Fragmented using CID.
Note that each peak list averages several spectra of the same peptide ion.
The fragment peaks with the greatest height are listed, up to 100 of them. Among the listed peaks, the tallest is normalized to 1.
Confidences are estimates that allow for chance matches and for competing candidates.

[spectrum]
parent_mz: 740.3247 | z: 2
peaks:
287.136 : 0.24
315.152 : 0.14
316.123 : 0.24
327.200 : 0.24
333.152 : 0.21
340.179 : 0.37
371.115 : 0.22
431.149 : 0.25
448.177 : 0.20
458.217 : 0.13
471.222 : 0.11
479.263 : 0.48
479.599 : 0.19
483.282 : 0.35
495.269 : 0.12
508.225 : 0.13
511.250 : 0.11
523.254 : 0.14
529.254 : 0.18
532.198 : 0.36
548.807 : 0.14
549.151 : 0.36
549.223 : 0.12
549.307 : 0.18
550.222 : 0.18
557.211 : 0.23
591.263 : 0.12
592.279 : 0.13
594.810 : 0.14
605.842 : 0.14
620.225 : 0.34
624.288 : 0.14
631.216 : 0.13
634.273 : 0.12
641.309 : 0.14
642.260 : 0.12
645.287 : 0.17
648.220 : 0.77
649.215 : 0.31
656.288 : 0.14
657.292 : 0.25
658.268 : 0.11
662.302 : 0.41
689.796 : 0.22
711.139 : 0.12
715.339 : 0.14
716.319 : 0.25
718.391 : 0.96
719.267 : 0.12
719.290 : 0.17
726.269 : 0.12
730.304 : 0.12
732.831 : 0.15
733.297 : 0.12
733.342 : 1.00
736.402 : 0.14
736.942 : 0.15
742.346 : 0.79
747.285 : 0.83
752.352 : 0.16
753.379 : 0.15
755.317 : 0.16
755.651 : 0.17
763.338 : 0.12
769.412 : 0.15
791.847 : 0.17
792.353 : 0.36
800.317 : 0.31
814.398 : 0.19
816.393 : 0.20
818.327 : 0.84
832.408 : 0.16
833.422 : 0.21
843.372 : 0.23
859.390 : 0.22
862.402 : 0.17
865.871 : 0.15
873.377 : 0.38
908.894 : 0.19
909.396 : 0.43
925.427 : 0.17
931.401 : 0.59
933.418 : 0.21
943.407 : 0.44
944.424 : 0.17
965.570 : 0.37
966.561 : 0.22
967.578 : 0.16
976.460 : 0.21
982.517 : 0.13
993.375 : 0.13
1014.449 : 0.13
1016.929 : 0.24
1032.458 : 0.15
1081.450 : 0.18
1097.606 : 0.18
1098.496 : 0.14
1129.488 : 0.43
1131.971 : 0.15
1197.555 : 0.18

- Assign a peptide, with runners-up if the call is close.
  SGDEC[Carbamidomethyl]VVALTDQW (prob. 99%)

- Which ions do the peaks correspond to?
  316.123 → y_2-NH3+
333.152 → y_2+
371.115 → b_4-H2O+
431.149 → y_3-NH3+
448.177 → y_3+
458.217 → int. LTDQ
532.198 → y_4-NH3+
549.151 → b_5+
549.223 → y_4+
620.225 → a_6+
645.287 → y_5-NH3+
648.220 → b_6+
649.215 → b_6+ isotope
662.302 → y_5+
715.339 → y_6-H2O+
716.319 → y_6-NH3+
719.290 → a_7+
733.342 → y_6+
747.285 → b_7+
800.317 → b_8-H2O+
814.398 → y_7-H2O+
818.327 → b_8+
832.408 → y_7+
931.401 → b_9+
1014.449 → b_10-H2O+
1032.458 → b_10+
1129.488 → b_11-H2O+

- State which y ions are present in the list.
  y2, y3, y4, y5, y6 and y7.

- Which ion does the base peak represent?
  Peak m/z 733.342 -> y_6+: the last 6 residues (ALTDQW), charge 1+.

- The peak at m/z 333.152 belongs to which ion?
  m/z 333.152 = y_2+; the last 2 residues (QW), charge 1+.

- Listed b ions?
  b5, b6, b7, b8, b9 and b10.